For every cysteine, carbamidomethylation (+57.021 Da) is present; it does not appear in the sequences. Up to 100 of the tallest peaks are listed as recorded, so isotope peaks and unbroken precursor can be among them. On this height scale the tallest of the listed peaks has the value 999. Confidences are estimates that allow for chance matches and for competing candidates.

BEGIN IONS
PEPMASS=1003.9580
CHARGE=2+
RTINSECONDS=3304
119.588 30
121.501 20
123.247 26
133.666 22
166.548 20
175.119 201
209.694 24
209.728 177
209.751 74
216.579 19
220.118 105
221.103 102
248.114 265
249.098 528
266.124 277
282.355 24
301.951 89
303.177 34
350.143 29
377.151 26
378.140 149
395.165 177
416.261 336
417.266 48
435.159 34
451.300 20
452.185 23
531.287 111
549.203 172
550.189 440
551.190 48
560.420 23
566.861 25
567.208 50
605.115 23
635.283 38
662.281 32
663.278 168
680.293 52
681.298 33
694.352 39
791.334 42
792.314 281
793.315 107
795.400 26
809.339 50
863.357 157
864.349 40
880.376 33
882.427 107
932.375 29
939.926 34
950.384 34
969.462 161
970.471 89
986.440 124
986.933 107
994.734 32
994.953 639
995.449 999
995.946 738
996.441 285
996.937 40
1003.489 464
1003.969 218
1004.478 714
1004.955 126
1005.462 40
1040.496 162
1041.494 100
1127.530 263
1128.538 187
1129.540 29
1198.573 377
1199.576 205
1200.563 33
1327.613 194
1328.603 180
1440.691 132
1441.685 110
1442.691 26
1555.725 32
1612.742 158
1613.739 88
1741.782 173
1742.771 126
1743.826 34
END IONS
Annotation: 995.449 precursor-NH3++ | 995.946 precursor-NH3++ 13C | 994.953 precursor-H2O++ | 249.098 b2-NH3 | 550.189 b5-NH3 | 1198.573 y11 | 416.261 y3 | 996.441 precursor-NH3++ 13C2 | 792.314 b7-NH3 | 266.124 b2 | 248.114 b2-H2O | 1127.530 y10 | 1199.576 y11 13C | 175.119 y1 | 1327.613 y12 | 1128.538 y10 13C | 395.165 b3 | 1741.782 y16 | 549.203 b5-H2O | 663.278 b6-NH3 | 1040.496 y9 | 969.462 y8 | 1612.742 y15 | 863.357 b8-NH3 | 378.140 b3-NH3 | 1440.691 y13 | 1742.771 y16 13C | 531.287 y4 | 1441.685 y13 13C | 793.315 b7-NH3 13C | 882.427 y7 | 1041.494 y9 13C | 970.471 y8 13C | 1613.739 y15 13C | 680.293 b6 | 567.208 b5 | 809.339 b7 | 417.266 y3 13C | 551.190 b5-NH3 13C | 791.334 b7-H2O | 996.937 precursor-NH3++ 13C3 | 694.352 y5 | 303.177 y2 | 435.159 b4-NH3 | 950.384 b9-NH3 | 939.926 y17++ | 681.298 b6 13C | 880.376 b8 | 1555.725 y14 | 662.281 b6-H2O | 1129.540 y10 13C2 | 795.400 y6 | 377.151 b3-H2O | 1442.691 y13 13C2 | 452.185 b4
Assignment: QHEGDLEASASSTYDLQR
Match confidence: 99%
Chemical formula: C82H127N25O34
Precursor mass error: +1.9 ppm
Bonds covered: 17 of 17

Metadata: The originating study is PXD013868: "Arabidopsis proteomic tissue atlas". Sample: Arabidopsis thaliana. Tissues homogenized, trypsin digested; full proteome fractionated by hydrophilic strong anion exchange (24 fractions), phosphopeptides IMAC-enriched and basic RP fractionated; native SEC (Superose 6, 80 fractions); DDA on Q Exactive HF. The proteins underwent trypsin digestion. Spectra from Q Exactive HF, fragmentation method HCD.